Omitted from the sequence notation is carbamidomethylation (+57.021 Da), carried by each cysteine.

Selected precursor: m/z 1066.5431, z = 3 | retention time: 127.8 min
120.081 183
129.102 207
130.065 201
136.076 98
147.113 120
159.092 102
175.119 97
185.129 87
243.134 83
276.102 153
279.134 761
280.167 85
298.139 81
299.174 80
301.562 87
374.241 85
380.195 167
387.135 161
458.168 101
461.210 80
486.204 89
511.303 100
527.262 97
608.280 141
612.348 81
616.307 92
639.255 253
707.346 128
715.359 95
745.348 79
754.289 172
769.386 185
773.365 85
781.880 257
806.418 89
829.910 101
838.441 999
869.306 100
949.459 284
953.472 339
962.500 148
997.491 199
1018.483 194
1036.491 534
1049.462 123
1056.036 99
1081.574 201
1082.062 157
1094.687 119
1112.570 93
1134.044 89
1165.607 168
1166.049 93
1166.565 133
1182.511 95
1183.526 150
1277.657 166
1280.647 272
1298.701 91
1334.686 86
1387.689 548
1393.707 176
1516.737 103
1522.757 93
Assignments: y1 +K at 147.113, y4 +GVA at 374.241, y5 +H at 511.303, y6 +T at 612.348, y8 +PE at 838.441, y9 +D at 953.472, y11 +VL at 1165.607, y12 +D at 1280.647, y13 +I at 1393.707, y14 +E at 1522.757, y20^2 at 1081.574, b6 at 715.359, b8 +AY at 949.459, b9 +S at 1036.491, b14^2 at 781.880, y1-18 at 129.102, b7-17 at 769.386, b9-18 at 1018.483, b14-17^2 at 773.365, b15-17^2 at 829.910, internal LE at 243.134, internal PPAN at 380.195, internal PPANF at 527.262, F immonium at 120.081, Y immonium at 136.076
Possible peptides:
#1 KQTLEDAYSPPANFLEIDVLDPETHGVAK	high
Modified residues: none
Elemental formula: C143H221N35O48
From protein: Sorting nexin-3 (DPMN_043234, A0A9D4D1Z1)
Protein positions: 13-41
Residues the ladder does not order: K1-D6, A7-Y8, P10-F14, V19-L20, P22-E23, G26-A28

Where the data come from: The sample was sourced from Dreissena rostriformis bugensis. The digesting enzyme was trypsin. The instrument in this experiment was Q Exactive HF-X.